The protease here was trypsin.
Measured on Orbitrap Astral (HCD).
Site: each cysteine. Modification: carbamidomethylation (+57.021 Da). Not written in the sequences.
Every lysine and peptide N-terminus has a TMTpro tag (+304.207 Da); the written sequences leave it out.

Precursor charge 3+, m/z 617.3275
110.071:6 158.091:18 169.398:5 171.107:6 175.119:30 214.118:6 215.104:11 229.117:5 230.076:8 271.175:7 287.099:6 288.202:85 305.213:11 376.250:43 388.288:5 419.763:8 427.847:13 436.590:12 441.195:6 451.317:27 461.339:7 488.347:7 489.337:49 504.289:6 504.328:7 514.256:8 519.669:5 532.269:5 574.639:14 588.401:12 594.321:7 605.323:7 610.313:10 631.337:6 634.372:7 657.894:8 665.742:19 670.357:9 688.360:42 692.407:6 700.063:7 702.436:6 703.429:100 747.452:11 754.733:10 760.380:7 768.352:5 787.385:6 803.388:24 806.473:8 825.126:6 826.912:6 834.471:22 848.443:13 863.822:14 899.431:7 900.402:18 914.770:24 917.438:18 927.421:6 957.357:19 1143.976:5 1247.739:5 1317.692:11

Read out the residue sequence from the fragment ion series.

Converting the precursor at m/z 617.3275 (3+) to neutral mass gives 1848.961 Da.

y series, reading in from the C-terminus, initial value water plus a proton (19.018):
y1 175.119: +156.101 = R
y2 288.202: +113.083 = L/I
y4 532.269: +244.067 = a gap (could be D + E, in either order)
y5 631.337: +99.068 = V
y6 688.360: +57.023 = G
y7 803.388: +115.028 = D
y8 917.438: +114.050 = N
Subtract the last y ion from the whole peptide (MH+): 932.53 = a gap (residues unknown)

b-ion series, N-terminus onward, starting at 1.007 (a proton):
b1 376.250: +375.243 = A with the terminal +304.21
b2 489.337: +113.087 = L/I
b3 588.401: +99.064 = V
b4 703.429: +115.028 = D
b5 834.471: +131.042 = M

The complement of y 917.438 lies 99.07 from b 834.471: V

Combined: ALVDMVNDGV<244.067>LR. These steps give only the mass of each gap. L is written for L/I.

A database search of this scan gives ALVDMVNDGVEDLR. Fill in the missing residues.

ED weighs 244.070, for the gap of 244.067.
The whole peptide comes to 1848.958 Da, against 1848.961 measured.

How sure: 0.99
Identified fragments:
ion	m/z
y1	175.119
y2	288.202
y4	532.269
y5	631.337
y6	688.360
y7	803.388
y8	917.438
b1	376.250
b2	489.337
b3	588.401
b4	703.429
b5	834.471
y1-17	158.091
y2-17	271.175
y4-18	514.256
y6-18	670.357
y8-18	899.431
y8-17	900.402
a2	461.339
a5	806.473
internal VN	214.118
internal VD	215.104
internal VE	229.117
internal ND	230.076
internal NDG	287.099
tag ion	305.213